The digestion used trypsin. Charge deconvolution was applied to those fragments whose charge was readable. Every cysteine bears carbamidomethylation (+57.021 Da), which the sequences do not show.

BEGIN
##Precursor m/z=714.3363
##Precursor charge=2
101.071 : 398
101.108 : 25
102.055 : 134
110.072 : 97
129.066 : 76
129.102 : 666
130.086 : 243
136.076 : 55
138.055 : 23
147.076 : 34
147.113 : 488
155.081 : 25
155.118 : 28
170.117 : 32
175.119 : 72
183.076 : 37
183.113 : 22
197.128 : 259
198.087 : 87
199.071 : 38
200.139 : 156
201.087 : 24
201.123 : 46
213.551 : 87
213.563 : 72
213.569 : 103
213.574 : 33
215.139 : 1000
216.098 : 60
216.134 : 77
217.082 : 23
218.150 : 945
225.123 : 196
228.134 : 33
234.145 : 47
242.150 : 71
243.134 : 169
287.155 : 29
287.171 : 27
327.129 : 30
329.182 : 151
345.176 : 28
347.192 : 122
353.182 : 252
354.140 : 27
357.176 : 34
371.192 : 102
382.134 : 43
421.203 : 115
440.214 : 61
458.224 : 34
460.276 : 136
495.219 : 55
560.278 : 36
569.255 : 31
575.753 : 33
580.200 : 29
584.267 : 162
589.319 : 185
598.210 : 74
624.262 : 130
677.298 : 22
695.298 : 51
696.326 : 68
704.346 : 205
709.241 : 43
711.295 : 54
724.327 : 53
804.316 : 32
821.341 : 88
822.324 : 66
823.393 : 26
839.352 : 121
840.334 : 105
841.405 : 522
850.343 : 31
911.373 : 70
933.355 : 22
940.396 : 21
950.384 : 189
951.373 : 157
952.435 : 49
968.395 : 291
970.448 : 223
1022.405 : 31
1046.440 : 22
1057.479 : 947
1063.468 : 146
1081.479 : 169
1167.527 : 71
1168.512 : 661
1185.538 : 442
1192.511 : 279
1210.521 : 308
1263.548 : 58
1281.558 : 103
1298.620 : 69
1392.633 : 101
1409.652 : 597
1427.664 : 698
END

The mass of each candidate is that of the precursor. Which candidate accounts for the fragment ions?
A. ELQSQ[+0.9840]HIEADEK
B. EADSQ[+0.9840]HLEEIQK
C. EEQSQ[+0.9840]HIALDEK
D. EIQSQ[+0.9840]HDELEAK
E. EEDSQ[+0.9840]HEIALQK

Option D.

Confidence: secure, 99%
Ion assignments: Q immonium at 101.071, K immonium at 101.108, a1 at 102.055, H immonium at 110.072, y1-H2O at 129.102, y1-NH3 at 130.086, y1 at 147.113, int(EA-H2O) at 183.076, int(QS-H2O) at 198.087, int(SQ[+0.9840]-H2O) at 199.071, y2-H2O at 200.139, int(EA) at 201.087, y2-NH3 at 201.123, a2 at 215.139, int(QS) at 216.098, int(SQ[+0.9840]) at 217.082, y2 at 218.150, b2-H2O at 225.123, int(IQ) at 242.150, b2 at 243.134, y3-H2O at 329.182, y3 at 347.192, b3-H2O at 353.182, int(SQ[+0.9840]H) at 354.140, b3 at 371.192, int(Q[+0.9840]HD) at 382.134, y7^2+ at 421.203, b4-H2O at 440.214, b4 at 458.224, y4 at 460.276, int(HDEL) at 495.219, b5-H2O at 569.255, y10-H2O^2+ at 584.267, y5 at 589.319, a6 at 696.326, y6 at 704.346, b6 at 724.327, b7-H2O at 821.341, b7-NH3 at 822.324, y7-H2O at 823.393, b7 at 839.352, y7 at 841.405, a8 at 940.396, b8-H2O at 950.384, b8-NH3 at 951.373, y8-H2O at 952.435, b8 at 968.395, y8 at 970.448, y9 at 1057.479, b9-H2O at 1063.468, b9 at 1081.479, y10-H2O at 1167.527, y10-NH3 at 1168.512, y10 at 1185.538, b10-H2O at 1192.511, b10 at 1210.521, b11-H2O at 1263.548, b11 at 1281.558, y11 at 1298.620, precursor at 1427.664